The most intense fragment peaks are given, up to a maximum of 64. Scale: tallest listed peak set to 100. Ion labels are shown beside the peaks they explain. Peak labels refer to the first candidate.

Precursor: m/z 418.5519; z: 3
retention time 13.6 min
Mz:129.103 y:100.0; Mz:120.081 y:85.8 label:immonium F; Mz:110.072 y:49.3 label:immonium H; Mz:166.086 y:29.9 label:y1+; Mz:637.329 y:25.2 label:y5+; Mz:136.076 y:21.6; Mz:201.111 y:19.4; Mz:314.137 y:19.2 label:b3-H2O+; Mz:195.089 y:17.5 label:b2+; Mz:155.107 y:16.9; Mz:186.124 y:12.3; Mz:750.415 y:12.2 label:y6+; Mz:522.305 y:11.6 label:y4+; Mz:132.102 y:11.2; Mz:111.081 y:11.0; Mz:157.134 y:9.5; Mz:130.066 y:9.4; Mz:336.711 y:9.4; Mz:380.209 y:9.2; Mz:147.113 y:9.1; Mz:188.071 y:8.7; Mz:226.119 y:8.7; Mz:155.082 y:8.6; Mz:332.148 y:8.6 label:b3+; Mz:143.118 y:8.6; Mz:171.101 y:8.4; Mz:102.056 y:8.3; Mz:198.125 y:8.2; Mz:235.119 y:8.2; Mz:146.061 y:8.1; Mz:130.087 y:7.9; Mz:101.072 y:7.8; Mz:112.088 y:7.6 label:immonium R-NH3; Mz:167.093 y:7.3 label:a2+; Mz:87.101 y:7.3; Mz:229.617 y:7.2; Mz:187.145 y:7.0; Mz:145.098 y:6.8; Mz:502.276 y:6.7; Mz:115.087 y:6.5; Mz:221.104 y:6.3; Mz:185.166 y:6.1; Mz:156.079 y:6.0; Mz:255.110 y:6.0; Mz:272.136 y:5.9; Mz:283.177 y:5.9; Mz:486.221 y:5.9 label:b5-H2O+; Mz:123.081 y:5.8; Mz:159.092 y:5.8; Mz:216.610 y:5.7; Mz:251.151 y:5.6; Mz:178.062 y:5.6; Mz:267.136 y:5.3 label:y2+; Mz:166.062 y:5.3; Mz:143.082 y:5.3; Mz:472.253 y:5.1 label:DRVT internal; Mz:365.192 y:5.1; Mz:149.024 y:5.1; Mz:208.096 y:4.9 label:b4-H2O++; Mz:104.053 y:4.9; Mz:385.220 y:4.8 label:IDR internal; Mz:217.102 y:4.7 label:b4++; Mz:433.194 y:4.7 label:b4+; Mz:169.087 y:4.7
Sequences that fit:
* GHHTAIDRVTF (prob. 0.99)
PTMs: none | Monoisotopic mass: 1252.6313 Da | Error: +2.1 ppm | Matched intensity: 40% | Organism: Nitrospira moscoviensis | Precursor neutral mass: 1252.634 Da

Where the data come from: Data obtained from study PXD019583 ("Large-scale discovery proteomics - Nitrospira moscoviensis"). The origin of the sample is Nitrospira moscoviensis. Proteins were proteolysed with chymotrypsin. Run on Q Exactive.